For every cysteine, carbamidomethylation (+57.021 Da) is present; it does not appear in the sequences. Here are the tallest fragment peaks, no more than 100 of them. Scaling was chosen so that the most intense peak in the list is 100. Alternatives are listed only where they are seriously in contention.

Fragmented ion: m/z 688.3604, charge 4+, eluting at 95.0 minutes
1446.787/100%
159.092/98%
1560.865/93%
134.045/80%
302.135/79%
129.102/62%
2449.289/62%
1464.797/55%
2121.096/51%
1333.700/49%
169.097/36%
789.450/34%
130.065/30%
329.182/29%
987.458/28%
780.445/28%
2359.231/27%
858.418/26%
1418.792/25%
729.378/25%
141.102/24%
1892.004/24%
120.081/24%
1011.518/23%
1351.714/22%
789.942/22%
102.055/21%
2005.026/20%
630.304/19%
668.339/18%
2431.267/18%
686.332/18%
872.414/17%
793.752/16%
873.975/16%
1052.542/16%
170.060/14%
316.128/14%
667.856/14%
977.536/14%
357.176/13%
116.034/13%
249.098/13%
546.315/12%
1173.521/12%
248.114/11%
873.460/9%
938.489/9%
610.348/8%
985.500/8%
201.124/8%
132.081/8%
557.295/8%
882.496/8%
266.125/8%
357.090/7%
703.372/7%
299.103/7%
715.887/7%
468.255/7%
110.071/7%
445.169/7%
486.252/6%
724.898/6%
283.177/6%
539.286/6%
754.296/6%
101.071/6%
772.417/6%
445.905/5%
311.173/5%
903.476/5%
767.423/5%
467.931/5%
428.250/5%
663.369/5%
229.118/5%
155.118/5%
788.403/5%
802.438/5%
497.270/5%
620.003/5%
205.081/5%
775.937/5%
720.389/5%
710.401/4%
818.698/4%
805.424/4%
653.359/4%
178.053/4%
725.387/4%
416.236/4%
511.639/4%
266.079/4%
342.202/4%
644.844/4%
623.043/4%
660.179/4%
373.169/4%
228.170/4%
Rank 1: QHGRALGKFLQDILWEEVKEAPAD
How sure: 99%
PTMs: none | Explained intensity: 74% | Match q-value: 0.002 | Organism: Mus musculus
Annotation: 1446.787 b13-18, 159.092 Imm-W, 1560.865 b14-17, 134.045 y1, 302.135 y3, 2449.289 b21, 1464.797 b13, 2121.096 b18, 1333.700 b12-18, 169.097 int. AP, 789.450 b14^2+, 329.182 int. KEA, 987.458 y9, 780.445 b14-18^2+, 858.418 y8, 729.378 y7, 141.102 int. AP-28, 120.081 Imm-F, 1011.518 b17^2+, 1351.714 b12, 102.055 Imm-E, 2005.026 b17-17, 630.304 y6, 2431.267 b21-18, 873.975 b15-17^2+, 1052.542 b18-17^2+, 316.128 int. WE, 667.856 b12-17^2+, 977.536 b9-18, 357.176 int. LQD, 116.034 y1-18, 249.098 b2-17, 546.315 b10-17^2+, 1173.521 y10, 248.114 b2-18, 938.489 b16-17^2+, 610.348 b11-17^2+, 201.124 int. DI-28, 882.496 b15^2+, 266.125 b2, 703.372 b7-17, 110.071 Imm-H, 445.169 int. WEE, 486.252 int. EEVK, 101.071 a1, 311.173 int. KEA-18, 428.250 int. VKEA, 663.369 b6, 229.118 int. DI, 205.081 y2, 720.389 b7, 416.236 b8-17^2+, 342.202 int. DIL, 373.169 y4, 228.170 int. VK

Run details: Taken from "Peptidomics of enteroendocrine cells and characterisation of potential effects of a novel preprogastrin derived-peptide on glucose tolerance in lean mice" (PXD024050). The sample under study is from Mus musculus. No protease was used to prepare these peptides. What were the spectra measured on? Q Exactive.